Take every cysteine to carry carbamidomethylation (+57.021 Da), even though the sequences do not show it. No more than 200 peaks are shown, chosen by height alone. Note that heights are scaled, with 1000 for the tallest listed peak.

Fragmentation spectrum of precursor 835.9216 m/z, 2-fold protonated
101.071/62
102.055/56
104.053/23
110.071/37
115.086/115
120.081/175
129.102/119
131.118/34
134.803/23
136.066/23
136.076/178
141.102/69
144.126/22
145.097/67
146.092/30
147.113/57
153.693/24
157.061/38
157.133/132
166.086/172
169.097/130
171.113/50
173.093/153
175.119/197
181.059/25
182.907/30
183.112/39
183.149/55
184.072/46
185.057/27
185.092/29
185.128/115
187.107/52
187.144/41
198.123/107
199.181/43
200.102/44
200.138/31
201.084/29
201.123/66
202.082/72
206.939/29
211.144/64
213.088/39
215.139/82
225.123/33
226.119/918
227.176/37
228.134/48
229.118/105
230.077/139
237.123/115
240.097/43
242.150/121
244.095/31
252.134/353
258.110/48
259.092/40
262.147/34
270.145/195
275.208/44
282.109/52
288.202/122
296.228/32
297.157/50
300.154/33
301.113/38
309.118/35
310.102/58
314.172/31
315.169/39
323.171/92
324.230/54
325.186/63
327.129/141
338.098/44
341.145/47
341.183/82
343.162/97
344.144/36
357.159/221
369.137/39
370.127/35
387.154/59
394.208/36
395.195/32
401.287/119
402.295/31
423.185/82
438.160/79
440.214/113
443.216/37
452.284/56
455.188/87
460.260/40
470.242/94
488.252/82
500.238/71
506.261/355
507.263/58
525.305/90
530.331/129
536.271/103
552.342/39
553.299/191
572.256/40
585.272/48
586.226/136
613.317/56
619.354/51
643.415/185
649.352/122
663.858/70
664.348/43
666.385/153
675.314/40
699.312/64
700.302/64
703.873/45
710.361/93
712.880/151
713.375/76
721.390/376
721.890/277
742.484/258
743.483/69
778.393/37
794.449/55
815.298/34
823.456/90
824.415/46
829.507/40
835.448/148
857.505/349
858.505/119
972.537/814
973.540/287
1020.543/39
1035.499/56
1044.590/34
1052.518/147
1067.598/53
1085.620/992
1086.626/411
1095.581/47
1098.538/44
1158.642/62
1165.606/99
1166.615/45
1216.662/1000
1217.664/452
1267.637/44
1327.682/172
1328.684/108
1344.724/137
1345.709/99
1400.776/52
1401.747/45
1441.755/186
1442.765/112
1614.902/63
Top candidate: NDPQMLDDVIEIIR
Estimated confidence: near certain
Modifications: none
Calculated monoisotopic mass: 1669.8345 Da
Explained intensity: 57%
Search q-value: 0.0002
From protein: Flagellar secretion chaperone FliS (fliS, Q9KQ65)
Position in protein: 100-113
Residues whose order the peaks leave open: N1-D2
Assigned peaks: 101.07 Q immonium | 102.06 E immonium | 104.05 M immonium | 175.12 y1 | 185.09 int. DP-CO | 198.12 int. PQ-CO | 199.18 int. II-CO | 201.12 int. LD-CO | 202.08 a2 | 213.09 int. DP | 226.12 int. PQ | 227.18 int. II | 229.12 int. LD | 230.08 b2 | 288.20 y2 | 309.12 b3-H2O | 310.10 b3-NH3 | 327.13 b3 | 341.15 int. DPQ | 344.14 int. LDD | 357.16 int. PQM | 401.29 y3 | 438.16 b4-NH3 | 443.22 int. LDDV | 455.19 b4 | 470.24 int. PQML | 530.33 y4 | 585.27 int. PQMLD | 586.23 b5 | 643.42 y5 | 663.86 y11-H2O++ | 664.35 y11-NH3++ | 699.31 b6 | 700.30 int. PQMLDD | 712.88 y12-NH3++ | 721.39 y12++ | 721.89 y12++ M+1 | 742.48 y6 | 743.48 y6 M+1 | 857.51 y7 | 858.51 y7 M+1 | 972.54 y8 | 973.54 y8 M+1 | 1067.60 y9-H2O | 1085.62 y9 | 1086.63 y9 M+1 | 1216.66 y10 | 1217.66 y10 M+1 | 1327.68 y11-NH3 | 1328.68 y11-NH3 M+1 | 1344.72 y11 | 1441.76 y12 | 1442.77 y12 M+1
Likely co-fragmented peptide: IAEDNAYITIELNTNNEVVIKK, charge 3, m/z 835.45; its peaks: 147.11 y1 | 185.13 b2 | 275.21 y2 | 314.17 b3 | 1158.64 y10 | 1400.78 y12 | 1614.90 y14

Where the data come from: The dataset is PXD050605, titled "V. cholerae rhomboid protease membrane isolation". Sample source (organism): Vibrio cholerae O1 biovar El Tor str. N16961. The proteins underwent trypsin digestion. Acquisition was done on Orbitrap Fusion Lumos.